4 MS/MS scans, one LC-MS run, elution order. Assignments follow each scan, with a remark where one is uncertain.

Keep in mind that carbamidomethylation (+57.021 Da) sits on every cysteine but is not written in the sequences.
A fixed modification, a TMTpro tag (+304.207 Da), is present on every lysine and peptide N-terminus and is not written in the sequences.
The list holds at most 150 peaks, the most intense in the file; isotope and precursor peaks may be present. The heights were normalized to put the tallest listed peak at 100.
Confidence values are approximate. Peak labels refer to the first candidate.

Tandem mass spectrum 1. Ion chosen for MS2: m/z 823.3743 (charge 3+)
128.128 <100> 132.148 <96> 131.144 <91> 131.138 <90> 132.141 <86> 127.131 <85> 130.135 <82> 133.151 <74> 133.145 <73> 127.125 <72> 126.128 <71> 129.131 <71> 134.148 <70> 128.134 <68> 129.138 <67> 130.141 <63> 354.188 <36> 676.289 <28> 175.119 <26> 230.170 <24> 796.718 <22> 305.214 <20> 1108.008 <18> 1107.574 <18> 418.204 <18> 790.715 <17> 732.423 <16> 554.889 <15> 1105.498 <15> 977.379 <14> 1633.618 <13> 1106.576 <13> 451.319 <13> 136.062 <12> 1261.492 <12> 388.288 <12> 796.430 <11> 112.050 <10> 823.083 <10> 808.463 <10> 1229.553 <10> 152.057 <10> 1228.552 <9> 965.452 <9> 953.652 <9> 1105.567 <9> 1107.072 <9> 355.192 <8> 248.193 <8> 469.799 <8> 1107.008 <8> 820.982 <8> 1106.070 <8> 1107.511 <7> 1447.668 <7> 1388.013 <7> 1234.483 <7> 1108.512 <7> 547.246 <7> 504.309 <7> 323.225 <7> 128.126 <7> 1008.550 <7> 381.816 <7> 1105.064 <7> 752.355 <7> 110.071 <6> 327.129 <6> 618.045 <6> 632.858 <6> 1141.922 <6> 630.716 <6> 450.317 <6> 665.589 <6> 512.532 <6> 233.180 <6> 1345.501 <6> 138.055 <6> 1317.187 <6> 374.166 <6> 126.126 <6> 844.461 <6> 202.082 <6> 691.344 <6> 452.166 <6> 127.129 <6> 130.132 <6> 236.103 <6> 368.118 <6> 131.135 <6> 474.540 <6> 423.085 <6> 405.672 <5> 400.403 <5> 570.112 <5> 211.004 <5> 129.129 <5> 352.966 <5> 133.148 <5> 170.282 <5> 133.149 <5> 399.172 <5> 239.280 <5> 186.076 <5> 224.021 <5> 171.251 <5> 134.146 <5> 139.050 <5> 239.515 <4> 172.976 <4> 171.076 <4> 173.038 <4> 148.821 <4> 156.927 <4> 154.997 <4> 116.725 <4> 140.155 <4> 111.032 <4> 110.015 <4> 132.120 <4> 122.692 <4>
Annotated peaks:
- tag reporter, 126.13
- tag reporter, 126.13
- tag reporter, 127.13
- tag reporter, 127.13
- tag reporter, 127.13
- tag reporter, 128.13
- tag reporter, 128.13
- tag reporter, 128.13
- tag reporter, 129.13
- tag reporter, 129.13
- tag reporter, 129.14
- tag reporter, 130.13
- tag reporter, 130.14
- tag reporter, 130.14
- tag reporter, 131.14
- tag reporter, 131.14
- tag reporter, 131.14
- tag reporter, 132.14
- tag reporter, 132.15
- tag reporter, 133.15
- tag reporter, 133.15
- tag reporter, 133.15
- tag reporter, 133.15
- tag reporter, 134.15
- tag reporter, 134.15
- y1, 175.12
- internal GSG, 202.08
- intact tag, 305.21
- y4, 418.20
- y8-NH3++, 452.17
- b4++, 469.80
- b5-H3PO4++, 504.31
- y5, 547.25
- b7-H3PO4++, 632.86
- y6, 676.29
- precursor-H3PO4+++, 790.72
- y9, 977.38
- y11, 1234.48
- y12-H2O, 1345.50
- y16-H3PO4, 1633.62
First choice: KGSGS(ph)EQEGEDEEGGER
Posterior probability: 0.95
Modified residues: phosphorylation on S5; Monoisotopic mass: 2467.0997 Da; Share of listed intensity explained: 70%; Bond coverage: 7 of 16; Protein match: RNA polymerase-associated protein CTR9 homolog (CTR9, Q6PD62); Taxon: Homo sapiens

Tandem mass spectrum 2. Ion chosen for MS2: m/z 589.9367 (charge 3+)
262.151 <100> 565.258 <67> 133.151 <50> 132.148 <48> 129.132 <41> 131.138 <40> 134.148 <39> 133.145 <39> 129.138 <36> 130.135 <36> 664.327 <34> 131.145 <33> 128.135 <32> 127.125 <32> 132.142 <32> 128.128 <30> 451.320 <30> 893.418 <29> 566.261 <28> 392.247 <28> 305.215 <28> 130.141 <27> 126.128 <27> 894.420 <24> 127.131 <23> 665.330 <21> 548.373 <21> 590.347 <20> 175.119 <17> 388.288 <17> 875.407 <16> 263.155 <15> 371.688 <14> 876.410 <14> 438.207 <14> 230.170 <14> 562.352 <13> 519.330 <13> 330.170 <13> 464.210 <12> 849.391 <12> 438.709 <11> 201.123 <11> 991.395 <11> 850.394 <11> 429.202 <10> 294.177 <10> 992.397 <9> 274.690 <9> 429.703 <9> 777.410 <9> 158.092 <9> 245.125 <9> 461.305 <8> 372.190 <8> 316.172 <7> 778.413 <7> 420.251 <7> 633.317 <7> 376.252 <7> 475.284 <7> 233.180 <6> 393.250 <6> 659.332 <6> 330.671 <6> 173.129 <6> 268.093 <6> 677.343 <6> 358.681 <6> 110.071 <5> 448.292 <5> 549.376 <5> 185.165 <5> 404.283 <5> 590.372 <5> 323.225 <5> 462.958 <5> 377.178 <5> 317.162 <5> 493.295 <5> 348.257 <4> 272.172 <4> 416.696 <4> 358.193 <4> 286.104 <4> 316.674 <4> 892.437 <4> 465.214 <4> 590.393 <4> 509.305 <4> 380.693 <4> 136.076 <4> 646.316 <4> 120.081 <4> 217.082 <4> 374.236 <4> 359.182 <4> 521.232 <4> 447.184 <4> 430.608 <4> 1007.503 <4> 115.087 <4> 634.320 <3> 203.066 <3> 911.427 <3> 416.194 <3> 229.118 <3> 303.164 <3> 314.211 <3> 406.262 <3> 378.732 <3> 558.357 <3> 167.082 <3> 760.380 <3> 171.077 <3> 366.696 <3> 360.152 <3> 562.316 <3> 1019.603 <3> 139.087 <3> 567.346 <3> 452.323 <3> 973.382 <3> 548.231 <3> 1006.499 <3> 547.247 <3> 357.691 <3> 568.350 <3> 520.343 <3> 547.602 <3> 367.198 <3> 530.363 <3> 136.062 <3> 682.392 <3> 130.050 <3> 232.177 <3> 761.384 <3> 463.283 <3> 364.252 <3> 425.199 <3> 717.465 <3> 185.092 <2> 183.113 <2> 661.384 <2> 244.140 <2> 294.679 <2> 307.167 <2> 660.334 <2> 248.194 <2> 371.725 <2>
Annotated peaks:
- tag reporter, 126.13
- tag reporter, 127.13
- tag reporter, 127.13
- tag reporter, 128.13
- tag reporter, 128.14
- tag reporter, 129.13
- tag reporter, 129.14
- tag reporter, 130.14
- tag reporter, 130.14
- tag reporter, 131.14
- tag reporter, 131.15
- tag reporter, 132.14
- tag reporter, 132.15
- tag reporter, 133.15
- tag reporter, 133.15
- tag reporter, 134.15
- y1-NH3, 158.09
- internal VT-CO, 173.13
- y1, 175.12
- internal VT-H2O, 183.11
- internal VT, 201.12
- internal SD, 203.07
- internal DT, 217.08
- internal DL, 229.12
- y2-H2O, 244.14
- y2-NH3, 245.13
- y2, 262.15
- y2 iso1, 263.16
- intact tag, 305.22
- y3-NH3, 360.15
- a1, 364.25
- y3, 377.18
- y7-NH3++, 380.69
- b1, 392.25
- b1 iso1, 393.25
- y8-NH3++, 438.21
- y8-NH3++ iso1, 438.71
- y4-NH3, 447.18
- y4, 464.21
- y4 iso1, 465.21
- b2-H2O, 475.28
- b2, 493.30
- y5-H2O, 547.25
- y5-NH3, 548.23
- b3-H3PO4, 562.32
- y5, 565.26
- y5 iso1, 566.26
- y6-H2O, 646.32
- y6, 664.33
- y6 iso1, 665.33
- b4-H3PO4, 677.34
- y7-NH3, 760.38
- y7-NH3 iso1, 761.38
- y7, 777.41
- y7 iso1, 778.41
- y8-NH3, 875.41
- y8-NH3 iso1, 876.41
- y8, 892.44
- b6-H3PO4, 893.42
- b6-H3PO4 iso1, 894.42
- b6-H2O, 973.38
- b6, 991.40
- b6 iso1, 992.40
- b7-H3PO4, 1006.50
- b7-H3PO4 iso1, 1007.50
First choice: STS(ph)DTDLVTSDSR
Posterior probability: 0.90
Other candidates: STSDT(ph)DLVTSDSR [0.05]
These differ only in where the modification sits.
Modified residues: phosphorylation on S3; Monoisotopic mass: 1766.7896 Da; Share of listed intensity explained: 71%; Bond coverage: 10 of 12; Protein match: E3 ubiquitin-protein ligase HECW1 (HECW1, Q76N89); Taxon: Homo sapiens

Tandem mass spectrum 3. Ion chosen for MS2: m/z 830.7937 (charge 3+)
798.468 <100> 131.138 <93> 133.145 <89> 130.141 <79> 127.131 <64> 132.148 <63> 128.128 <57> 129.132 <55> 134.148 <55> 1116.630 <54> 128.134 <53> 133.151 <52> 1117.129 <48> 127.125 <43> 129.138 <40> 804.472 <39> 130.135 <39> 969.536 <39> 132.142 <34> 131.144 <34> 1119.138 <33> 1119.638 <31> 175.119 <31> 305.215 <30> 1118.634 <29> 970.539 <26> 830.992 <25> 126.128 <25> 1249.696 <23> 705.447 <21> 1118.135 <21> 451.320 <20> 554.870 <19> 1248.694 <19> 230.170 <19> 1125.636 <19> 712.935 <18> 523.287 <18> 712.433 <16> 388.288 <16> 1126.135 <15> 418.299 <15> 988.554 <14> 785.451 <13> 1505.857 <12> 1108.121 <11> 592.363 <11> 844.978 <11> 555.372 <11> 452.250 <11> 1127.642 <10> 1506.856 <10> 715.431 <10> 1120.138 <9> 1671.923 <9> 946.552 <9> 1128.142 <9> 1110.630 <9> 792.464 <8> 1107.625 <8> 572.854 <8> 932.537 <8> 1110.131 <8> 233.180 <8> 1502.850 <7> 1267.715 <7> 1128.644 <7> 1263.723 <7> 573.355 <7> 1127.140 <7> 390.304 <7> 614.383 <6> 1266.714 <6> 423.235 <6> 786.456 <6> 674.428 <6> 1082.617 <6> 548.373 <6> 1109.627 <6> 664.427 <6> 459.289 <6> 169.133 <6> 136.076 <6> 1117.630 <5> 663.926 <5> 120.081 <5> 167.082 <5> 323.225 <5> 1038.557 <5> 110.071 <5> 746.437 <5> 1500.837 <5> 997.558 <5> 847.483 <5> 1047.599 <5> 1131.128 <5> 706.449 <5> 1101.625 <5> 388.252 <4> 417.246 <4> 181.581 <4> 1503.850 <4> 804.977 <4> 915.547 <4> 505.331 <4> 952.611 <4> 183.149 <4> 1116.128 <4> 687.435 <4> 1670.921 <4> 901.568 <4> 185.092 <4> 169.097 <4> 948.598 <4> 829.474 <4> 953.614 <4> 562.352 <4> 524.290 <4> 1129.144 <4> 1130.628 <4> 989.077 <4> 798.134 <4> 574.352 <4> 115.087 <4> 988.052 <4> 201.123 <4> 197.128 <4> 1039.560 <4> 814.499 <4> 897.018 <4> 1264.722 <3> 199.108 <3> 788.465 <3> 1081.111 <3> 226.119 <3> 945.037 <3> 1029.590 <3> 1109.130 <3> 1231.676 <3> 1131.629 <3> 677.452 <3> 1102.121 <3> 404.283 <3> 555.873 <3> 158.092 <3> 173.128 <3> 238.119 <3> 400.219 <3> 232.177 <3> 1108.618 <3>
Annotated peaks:
- tag reporter, 126.13
- tag reporter, 127.13
- tag reporter, 127.13
- tag reporter, 128.13
- tag reporter, 128.13
- tag reporter, 129.13
- tag reporter, 129.14
- tag reporter, 130.14
- tag reporter, 130.14
- tag reporter, 131.14
- tag reporter, 131.14
- tag reporter, 132.14
- tag reporter, 132.15
- tag reporter, 133.15
- tag reporter, 133.15
- tag reporter, 134.15
- y1-NH3, 158.09
- y1, 175.12
- intact tag, 305.22
- a1, 390.30
- y3-NH3, 400.22
- y3, 417.25
- b1, 418.30
- b2, 505.33
- b8++, 572.85
- b8++ iso1, 573.36
- b3-H2O, 574.35
- b3, 592.36
- a4, 677.45
- b4-H2O, 687.44
- b4, 705.45
- b4 iso1, 706.45
- b11-H3PO4++, 712.43
- b11-H3PO4++ iso1, 712.94
- y7, 785.45
- y7 iso1, 786.46
- precursor-H3PO4+++, 798.13
- b13-H3PO4++, 804.47
- b13-H3PO4++ iso1, 804.98
- b6, 901.57
- y9, 969.54
- y9 iso1, 970.54
- y19-H3PO4++, 988.05
- y10-H3PO4, 1038.56
- y10-H3PO4 iso1, 1039.56
- y12-H3PO4, 1248.69
- y12-H3PO4 iso1, 1249.70
First choice: ISSLPVSRPIS(ph)PSPSAILER
Posterior probability: 0.98
Modified residues: phosphorylation on S11; Monoisotopic mass: 2489.3579 Da; Share of listed intensity explained: 57%; Bond coverage: 10 of 19; Protein match: Sickle tail protein homolog (KIAA1217, Q5T5P2); Taxon: Homo sapiens

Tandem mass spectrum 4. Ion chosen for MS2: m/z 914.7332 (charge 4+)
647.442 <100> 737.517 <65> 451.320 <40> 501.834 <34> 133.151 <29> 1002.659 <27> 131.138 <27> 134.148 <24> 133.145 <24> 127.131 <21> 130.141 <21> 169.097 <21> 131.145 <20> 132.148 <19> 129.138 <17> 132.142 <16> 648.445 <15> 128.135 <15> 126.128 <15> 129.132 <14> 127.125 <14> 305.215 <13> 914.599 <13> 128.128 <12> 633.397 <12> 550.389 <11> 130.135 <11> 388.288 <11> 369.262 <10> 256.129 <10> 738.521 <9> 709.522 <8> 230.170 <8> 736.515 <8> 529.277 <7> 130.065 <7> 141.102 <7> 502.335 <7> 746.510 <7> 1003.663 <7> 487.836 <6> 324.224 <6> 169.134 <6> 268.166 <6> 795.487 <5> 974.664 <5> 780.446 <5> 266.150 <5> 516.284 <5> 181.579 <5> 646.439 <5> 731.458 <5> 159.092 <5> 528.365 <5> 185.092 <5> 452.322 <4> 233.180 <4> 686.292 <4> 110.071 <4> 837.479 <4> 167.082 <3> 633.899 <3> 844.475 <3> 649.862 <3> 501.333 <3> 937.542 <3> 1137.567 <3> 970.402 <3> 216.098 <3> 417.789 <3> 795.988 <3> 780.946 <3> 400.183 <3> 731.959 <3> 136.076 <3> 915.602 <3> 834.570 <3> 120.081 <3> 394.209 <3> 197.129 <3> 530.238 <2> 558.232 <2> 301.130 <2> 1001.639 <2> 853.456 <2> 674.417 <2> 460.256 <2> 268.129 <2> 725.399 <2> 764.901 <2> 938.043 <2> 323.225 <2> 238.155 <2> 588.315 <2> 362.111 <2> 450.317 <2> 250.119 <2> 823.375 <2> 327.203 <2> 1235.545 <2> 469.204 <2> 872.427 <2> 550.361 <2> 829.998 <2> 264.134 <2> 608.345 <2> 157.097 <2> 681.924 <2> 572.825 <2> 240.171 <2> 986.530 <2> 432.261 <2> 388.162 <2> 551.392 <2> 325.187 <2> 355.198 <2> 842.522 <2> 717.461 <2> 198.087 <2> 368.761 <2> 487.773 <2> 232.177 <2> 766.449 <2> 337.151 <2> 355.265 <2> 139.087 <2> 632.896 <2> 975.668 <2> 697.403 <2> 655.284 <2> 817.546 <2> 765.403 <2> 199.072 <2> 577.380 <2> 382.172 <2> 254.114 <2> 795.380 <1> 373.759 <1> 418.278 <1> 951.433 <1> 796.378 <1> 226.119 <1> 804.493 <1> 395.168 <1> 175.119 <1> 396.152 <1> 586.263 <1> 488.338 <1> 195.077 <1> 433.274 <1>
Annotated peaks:
- tag reporter, 126.13
- tag reporter, 127.13
- tag reporter, 127.13
- tag reporter, 128.13
- tag reporter, 128.14
- tag reporter, 129.13
- tag reporter, 129.14
- tag reporter, 130.14
- tag reporter, 130.14
- tag reporter, 131.14
- tag reporter, 131.15
- tag reporter, 132.14
- tag reporter, 132.15
- tag reporter, 133.15
- tag reporter, 133.15
- tag reporter, 134.15
- internal PA-CO, 141.10
- internal PS-CO, 157.10
- imm. W, 159.09
- internal PS-H2O, 167.08
- internal PA, 169.10
- internal PV-CO, 169.13
- internal PS, 185.09
- internal PV, 197.13
- internal QS-H2O, 198.09
- internal QS, 216.10
- internal SPA, 256.13
- internal PPA, 266.15
- internal PAV, 268.17
- internal NW, 301.13
- intact tag, 305.22
- y3++, 324.22
- internal PVQ, 325.19
- internal SPAV, 355.20
- internal PPS(ph), 362.11
- b1++, 369.26
- y4++, 373.76
- internal NWS, 388.16
- internal PSTN, 400.18
- b2++, 417.79
- y1, 451.32
- y1 iso1, 452.32
- internal PPAPP, 460.26
- b4++, 501.83
- b4++ iso1, 502.34
- b5++, 550.36
- y2, 550.39
- y2 iso1, 551.39
- internal PPS(ph)PV, 558.23
- internal PSTNW, 586.26
- b7-H3PO4++, 633.40
- b7-H3PO4++ iso1, 633.90
- y3, 647.44
- y3 iso1, 648.45
- b8-H3PO4++, 681.92
- internal PPS(ph)PVQ, 686.29
- a1, 709.52
- b9-H3PO4++, 731.46
- b9-H3PO4++ iso1, 731.96
- b1, 737.52
- b1 iso1, 738.52
- y4, 746.51
- b9++, 780.45
- b9++ iso1, 780.95
- b10-H3PO4++, 795.49
- b10-H3PO4++ iso1, 795.99
- y5, 817.55
- b2, 834.57
- b10++, 844.48
- a4, 974.66
- a4 iso1, 975.67
- b13-H3PO4++, 986.53
- y7, 1001.64
- b4, 1002.66
- b4 iso1, 1003.66
First choice: KPPAPPS(ph)PVQSQS(ph)PSTNWSPAVPVK
Posterior probability: 0.80
Other candidates: KPPAPPS(ph)PVQS(ph)QSPSTNWSPAVPVK [0.10]
These differ only in where the modification sits.
Protein match: Serine/arginine repetitive matrix protein 1 (SRRM1, Q8IYB3); Taxon: Homo sapiens

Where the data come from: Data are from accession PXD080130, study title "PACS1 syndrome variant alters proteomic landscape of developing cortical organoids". Material from Homo sapiens was analysed. Recorded for this sample: material: cortical organoids. The sample was digested using trypsin. Acquisition details: instrument Orbitrap Fusion Lumos, fragmentation HCD.